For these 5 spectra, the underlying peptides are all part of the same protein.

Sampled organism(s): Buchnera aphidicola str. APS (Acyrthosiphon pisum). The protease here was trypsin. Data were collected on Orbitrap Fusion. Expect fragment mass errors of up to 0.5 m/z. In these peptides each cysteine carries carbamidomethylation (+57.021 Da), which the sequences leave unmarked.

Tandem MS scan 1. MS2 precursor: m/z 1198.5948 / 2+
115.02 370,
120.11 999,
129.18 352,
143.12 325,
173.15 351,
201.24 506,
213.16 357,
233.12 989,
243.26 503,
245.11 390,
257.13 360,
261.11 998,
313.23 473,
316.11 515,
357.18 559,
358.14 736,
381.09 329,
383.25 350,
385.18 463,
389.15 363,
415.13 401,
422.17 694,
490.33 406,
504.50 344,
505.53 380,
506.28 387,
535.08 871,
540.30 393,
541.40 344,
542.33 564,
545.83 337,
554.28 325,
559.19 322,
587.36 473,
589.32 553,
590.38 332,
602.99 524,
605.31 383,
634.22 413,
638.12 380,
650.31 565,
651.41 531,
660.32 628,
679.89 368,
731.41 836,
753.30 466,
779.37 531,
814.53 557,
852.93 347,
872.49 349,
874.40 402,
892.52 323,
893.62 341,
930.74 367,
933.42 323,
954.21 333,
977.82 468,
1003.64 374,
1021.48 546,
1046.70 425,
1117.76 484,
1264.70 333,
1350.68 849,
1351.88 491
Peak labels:
  422.17 y3 +FQK
  650.31 y5 +DI
  779.37 y6 +E
  892.52 y7 +I
  1021.48 y8 +E
  1350.68 y11 +DTL
  261.11 b2 +LF
  933.42 b8
  257.13 y2-H2O
  233.12 a2
  120.11 imm(F)
Potential peptides:
- LFLDENSNIDTLEIEDIFQK: 0.99

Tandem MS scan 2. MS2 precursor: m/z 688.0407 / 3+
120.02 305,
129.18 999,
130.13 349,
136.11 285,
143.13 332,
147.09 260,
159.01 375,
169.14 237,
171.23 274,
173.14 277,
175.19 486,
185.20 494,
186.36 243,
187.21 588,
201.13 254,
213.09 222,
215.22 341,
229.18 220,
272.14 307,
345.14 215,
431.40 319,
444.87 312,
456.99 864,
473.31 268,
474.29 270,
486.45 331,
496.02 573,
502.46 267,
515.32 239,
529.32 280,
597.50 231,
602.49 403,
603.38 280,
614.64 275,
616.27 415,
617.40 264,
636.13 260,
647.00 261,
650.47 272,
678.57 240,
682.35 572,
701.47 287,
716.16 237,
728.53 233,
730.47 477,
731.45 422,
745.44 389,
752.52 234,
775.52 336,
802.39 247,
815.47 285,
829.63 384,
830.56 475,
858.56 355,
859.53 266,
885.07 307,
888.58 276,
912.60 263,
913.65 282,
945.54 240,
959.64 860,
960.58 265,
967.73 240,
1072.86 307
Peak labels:
  175.19 y1 +R
  515.32 y5
  745.44 y7 +ET
  858.56 y8 +L
  959.64 y9 +T
  967.73 y17++
  752.52 b6
  496.02 b8++ +HT
  229.18 y2-NH3
  728.53 y7-NH3
  647.00 y12-H2O++
  650.47 b11-H2O++
  682.35 prec-H2O+++
  120.02 imm(F)
  136.11 imm(Y)
  960.58 y9 iso1
Potential peptides:
- KFQYGQHTITLETGVIAR: 0.99

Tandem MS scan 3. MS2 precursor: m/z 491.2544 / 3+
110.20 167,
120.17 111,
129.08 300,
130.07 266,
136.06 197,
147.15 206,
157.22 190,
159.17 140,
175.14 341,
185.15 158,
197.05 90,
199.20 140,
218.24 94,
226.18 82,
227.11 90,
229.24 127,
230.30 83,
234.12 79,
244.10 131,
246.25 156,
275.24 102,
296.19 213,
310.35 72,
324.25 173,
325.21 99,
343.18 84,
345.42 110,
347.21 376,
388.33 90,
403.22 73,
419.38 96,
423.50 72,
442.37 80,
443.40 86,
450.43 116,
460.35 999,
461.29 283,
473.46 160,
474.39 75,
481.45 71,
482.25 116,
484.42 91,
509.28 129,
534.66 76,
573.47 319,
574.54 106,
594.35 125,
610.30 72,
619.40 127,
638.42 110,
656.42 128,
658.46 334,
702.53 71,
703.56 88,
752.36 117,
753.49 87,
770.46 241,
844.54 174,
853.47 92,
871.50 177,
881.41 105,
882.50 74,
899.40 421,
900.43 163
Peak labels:
  175.14 y1 +R
  246.25 y2 +A
  347.21 y3 +T
  460.35 y4 +L
  573.47 y5 +I
  702.53 y6 +E
  473.46 y8++ +EN
  343.18 b3 +EGR
  656.42 b6 +PSE
  770.46 b7 +N
  899.40 b8 +E
  450.43 b8++
  509.28 b5-H2O
  752.36 b7-H2O
  881.41 b8-H2O
  159.17 a2
  461.29 y4 iso1
  574.54 y5 iso1
  882.50 b8-H2O iso1
  900.43 b8 iso1
Potential peptides:
- EGRPSENEILTAR: 0.99

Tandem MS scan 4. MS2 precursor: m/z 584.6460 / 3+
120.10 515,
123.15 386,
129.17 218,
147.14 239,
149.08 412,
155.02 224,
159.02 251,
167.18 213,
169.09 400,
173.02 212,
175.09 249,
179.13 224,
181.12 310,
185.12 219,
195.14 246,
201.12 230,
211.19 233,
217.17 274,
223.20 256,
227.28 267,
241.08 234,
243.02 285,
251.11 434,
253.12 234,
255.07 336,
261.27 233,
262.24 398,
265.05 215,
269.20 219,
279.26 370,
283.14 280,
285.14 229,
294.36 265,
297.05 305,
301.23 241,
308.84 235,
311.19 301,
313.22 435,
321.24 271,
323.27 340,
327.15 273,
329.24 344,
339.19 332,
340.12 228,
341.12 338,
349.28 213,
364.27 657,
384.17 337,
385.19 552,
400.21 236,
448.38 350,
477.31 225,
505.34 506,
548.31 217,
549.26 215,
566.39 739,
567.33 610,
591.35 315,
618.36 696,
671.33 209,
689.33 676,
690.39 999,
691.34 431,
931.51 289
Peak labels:
  175.09 y1 +R
  262.24 y2 +S
  505.34 y4 +NE
  253.12 y4++
  618.36 y5 +L
  689.33 y6 +A
  931.51 y8 +NQ
  251.11 b2 +LH
  364.27 b3 +I
  477.31 b4 +L
  591.35 b5 +N
  690.39 b6 +V
  671.33 y6-H2O
  400.21 y7-H2O++
  223.20 a2
  691.34 b6 iso1
Potential peptides:
- LHILNVMNQALNESR: 0.99

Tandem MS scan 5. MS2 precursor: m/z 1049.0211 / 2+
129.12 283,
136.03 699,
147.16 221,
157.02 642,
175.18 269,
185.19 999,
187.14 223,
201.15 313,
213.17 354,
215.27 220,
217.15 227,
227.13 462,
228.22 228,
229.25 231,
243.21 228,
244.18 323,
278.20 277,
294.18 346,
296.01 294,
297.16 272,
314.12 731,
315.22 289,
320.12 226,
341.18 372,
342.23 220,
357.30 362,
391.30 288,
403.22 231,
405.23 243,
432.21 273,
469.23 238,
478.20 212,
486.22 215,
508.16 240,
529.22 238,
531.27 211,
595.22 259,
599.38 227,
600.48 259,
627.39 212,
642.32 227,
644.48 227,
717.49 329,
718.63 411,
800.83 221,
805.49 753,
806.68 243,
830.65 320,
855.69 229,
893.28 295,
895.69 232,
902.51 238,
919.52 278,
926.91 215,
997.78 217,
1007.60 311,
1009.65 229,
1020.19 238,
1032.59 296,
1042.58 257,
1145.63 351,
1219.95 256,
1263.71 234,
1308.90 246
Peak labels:
  147.16 y1 +K
  278.20 y2 +M
  508.16 y4 +DD
  595.22 y5 +S
  805.49 y7 +PI
  919.52 y8 +N
  1032.59 y9 +L
  1145.63 y10 +I
  157.02 b2 +VG
  320.12 b3 +Y
  902.51 y8-NH3
  644.48 b6-NH3
  405.23 a4
  129.12 a2 or y1-H2O
  136.03 imm(Y)
  806.68 y7 iso1
Potential peptides:
- VGYINNQYILNPISDDMK: 0.99

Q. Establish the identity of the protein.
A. Polyribonucleotide nucleotidyltransferase (pnp, P57454).

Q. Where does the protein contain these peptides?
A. KFQYGQHTITLETGVIAR (8-25), EGRPSENEILTAR (81-93), VGYINNQYILNPISDDMK (154-171), LFLDENSNIDTLEIEDIFQK (280-299), LHILNVMNQALNESR (531-545).

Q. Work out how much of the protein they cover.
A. covered=84; length=707 residues; coverage=12%